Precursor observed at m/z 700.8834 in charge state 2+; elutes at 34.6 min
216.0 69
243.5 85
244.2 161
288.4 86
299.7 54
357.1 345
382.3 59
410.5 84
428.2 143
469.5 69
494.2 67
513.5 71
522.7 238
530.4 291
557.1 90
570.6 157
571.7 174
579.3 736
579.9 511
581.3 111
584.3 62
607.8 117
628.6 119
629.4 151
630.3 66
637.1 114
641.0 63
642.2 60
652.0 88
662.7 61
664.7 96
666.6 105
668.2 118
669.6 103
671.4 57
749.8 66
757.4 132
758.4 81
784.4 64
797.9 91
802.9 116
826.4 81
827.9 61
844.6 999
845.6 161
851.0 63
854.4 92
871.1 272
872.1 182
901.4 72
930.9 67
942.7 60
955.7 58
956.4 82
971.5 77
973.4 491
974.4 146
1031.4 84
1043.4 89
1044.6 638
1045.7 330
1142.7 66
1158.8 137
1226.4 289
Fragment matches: [(288.4, "y2 +LR"), (530.4, "y4 +NK"), (629.4, "y5 +V"), (757.4, "y6 +Q"), (844.6, "y7 +S"), (973.4, "y8 +E"), (1044.6, "y9 +A"), (522.7, "y9^2+"), (579.3, "y10^2+ +I"), (637.1, "y11^2+ +D"), (244.2, "b2 +(cam)-AD"), (357.1, "b3 +I"), (428.2, "b4 +A"), (557.1, "b5 +E"), (1226.4, "b11"), (826.4, "y7-H2O"), (955.7, "y8-H2O"), (956.4, "y8-NH3"), (854.4, "b8-NH3"), (216.0, "a2"), (630.3, "y5 isotope"), (758.4, "y6 isotope"), (845.6, "y7 isotope"), (974.4, "y8 isotope"), (1045.7, "y9 isotope")]
Candidate: (cam)-ADIAESQVNKLR (0.85)
Modifications: carbamidomethylation on the N-terminus
Monoisotopic mass: 1399.7419 Da
Error: +7.4 ppm
Observed mass: 1399.752 Da
Residues the ladder does not order: N9-K10

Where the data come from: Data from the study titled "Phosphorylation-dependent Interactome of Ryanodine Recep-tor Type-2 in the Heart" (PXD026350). Derived from Mus musculus. Recorded for this sample: material: heart ventricle lysate. The protease used was trypsin. Data were collected with CID fragmentation on LTQ Orbitrap Discovery. Fragment tolerance: 0.5 m/z.